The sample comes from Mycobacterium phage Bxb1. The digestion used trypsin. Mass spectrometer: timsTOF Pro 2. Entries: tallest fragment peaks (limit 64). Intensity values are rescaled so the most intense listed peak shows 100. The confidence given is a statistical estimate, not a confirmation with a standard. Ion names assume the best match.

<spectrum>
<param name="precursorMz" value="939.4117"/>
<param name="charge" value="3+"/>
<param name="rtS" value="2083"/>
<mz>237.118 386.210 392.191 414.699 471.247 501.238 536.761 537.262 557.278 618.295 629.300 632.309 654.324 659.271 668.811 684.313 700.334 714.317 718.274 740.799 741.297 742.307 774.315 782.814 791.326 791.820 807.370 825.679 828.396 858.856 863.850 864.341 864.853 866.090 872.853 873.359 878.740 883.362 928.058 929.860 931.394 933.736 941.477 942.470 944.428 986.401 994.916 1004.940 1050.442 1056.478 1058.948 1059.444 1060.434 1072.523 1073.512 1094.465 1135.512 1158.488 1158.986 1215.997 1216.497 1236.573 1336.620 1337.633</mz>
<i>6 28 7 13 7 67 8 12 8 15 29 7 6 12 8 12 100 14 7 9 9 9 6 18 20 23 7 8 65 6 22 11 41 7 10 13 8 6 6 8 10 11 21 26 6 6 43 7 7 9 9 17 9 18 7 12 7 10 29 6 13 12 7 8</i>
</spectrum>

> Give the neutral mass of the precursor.
2815.213 Da [(m/z − 1.00728) × 3].

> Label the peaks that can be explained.
386.210 is y3 +PNR | 501.238 is y4 +D | 629.300 is y5 +Q | 700.334 is y6 +A | 828.396 is y7 +Q | 414.699 is y7^2 | 941.477 is y8 +L | 471.247 is y8^2 | 1072.523 is y9 +M | 536.761 is y9^2 | 618.295 is y10^2 +Y | 1336.620 is y11 +T | 668.811 is y11^2 | 807.370 is y13^2 +NY | 714.317 is b6 | 659.271 is b12^2 | 740.799 is b13^2 +Y | 791.326 is b14^2 +T | 872.853 is b15^2 +Y | 994.916 is b17^2 +ML | 1058.948 is b18^2 +Q | 1094.465 is b19^2 +A | 1158.488 is b20^2 +Q | 1215.997 is b21^2 +D | 782.814 is b14-NH3^2 | 863.850 is b15-H2O^2 | 864.341 is b15-NH3^2 | 929.860 is b16-NH3^2 | 986.401 is b17-NH3^2 | 1050.442 is b18-NH3^2 | 933.736 is parent-NH3^3 | 741.297 is b13^2 M+1 | 873.359 is b15^2 M+1 | 1059.444 is b18^2 M+1 | 1216.497 is b21^2 M+1 | 1337.633 is y11 M+1

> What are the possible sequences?
NHEGYLSETDGNYTYMLQAQDPNR
Chance of being right: 0.99

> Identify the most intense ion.
The m/z 700.334 peak is y6, meaning the last 6 residues (AQDPNR), charge 1+.

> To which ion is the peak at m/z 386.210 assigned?
The peak at m/z 386.210 is y3: the last 3 residues (PNR), charge 1+.

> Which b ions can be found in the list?
b6, b12, b13, b14, b15, b17, b18, b19, b20 and b21.